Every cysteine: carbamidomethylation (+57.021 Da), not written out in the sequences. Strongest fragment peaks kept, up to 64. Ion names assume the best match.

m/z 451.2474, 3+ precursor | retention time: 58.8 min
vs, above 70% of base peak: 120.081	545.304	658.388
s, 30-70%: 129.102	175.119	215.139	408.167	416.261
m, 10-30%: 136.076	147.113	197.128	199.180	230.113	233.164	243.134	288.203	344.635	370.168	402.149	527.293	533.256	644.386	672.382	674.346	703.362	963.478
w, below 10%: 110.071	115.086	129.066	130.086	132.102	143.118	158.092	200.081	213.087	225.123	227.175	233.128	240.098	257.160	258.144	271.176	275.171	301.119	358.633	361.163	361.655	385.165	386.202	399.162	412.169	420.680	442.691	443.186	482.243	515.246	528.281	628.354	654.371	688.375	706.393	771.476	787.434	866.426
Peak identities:
- F immonium, 120.081
- y1-H2O, 129.102
- y1-NH3, 130.086
- Y immonium, 136.076
- y1, 147.113
- a2, 233.164
- y2-H2O, 257.160
- y2-NH3, 258.144
- y2, 275.171
- y3-H2O, 386.202
- y8(2+), 482.243
- y4-H2O, 515.246
- y4, 533.256
- b6-H2O, 688.375
- y6, 703.362
- b6, 706.393
- y7, 866.426
- y8, 963.478
Suggested sequence: FLKPYGLEEQK (confidence 0.99)
PTMs: none; Elemental formula: C64H98N14O18; Precursor mass error: +1.5 ppm; From protein: Sodium/potassium-transporting ATPase subunit beta-3 (ATP1B3, Q3T0C6); Location: 113-123; Organism: Bos taurus; Precursor neutral mass: 1350.720 Da; Order not shown by the fragments: F1-K3

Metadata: Sample: Bos taurus. Rod outer segments in LiP buffer, calmodulin titration, 5 min proteinase K or water, boiled, deoxycholate, TCEP/iodoacetamide, trypsin/Lys-C, C18 cleanup; Easy-nLC 1200 C18 120 min gradient, Orbitrap Exploris 480, 41-window DIA; pooled DDA for library. Sample details: material: rod outer segment membranes. The peptides result from digestion with trypsin. Tandem mass spectra were obtained on Orbitrap Exploris 480 by means of HCD fragmentation.